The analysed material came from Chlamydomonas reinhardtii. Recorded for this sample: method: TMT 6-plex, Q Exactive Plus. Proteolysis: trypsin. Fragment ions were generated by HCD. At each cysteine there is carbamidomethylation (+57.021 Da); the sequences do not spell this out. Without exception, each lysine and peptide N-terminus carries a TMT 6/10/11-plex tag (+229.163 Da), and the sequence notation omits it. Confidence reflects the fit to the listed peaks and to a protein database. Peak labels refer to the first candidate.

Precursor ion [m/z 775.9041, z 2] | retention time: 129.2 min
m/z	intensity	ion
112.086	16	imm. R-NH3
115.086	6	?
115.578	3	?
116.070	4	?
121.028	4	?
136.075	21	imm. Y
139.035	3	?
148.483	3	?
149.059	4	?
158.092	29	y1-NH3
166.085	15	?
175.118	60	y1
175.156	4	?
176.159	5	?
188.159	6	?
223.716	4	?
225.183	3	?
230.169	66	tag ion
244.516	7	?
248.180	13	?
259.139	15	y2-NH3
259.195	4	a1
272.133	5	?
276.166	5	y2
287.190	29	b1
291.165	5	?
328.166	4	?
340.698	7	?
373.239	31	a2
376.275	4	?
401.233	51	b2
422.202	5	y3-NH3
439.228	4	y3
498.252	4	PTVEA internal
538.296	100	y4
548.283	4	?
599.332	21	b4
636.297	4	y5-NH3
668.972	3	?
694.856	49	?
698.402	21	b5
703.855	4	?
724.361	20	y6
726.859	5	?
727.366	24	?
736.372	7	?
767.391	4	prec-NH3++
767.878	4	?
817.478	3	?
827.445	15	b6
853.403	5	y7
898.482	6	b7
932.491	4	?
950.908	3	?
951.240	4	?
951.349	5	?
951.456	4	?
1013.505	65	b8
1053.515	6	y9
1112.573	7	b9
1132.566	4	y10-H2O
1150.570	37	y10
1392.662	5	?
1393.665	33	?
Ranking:
1) GNPTVEADVYTR: 99%
Mods: only the fixed ones
Theoretical neutral mass: 1549.7939 Da
Intensity explained: 71%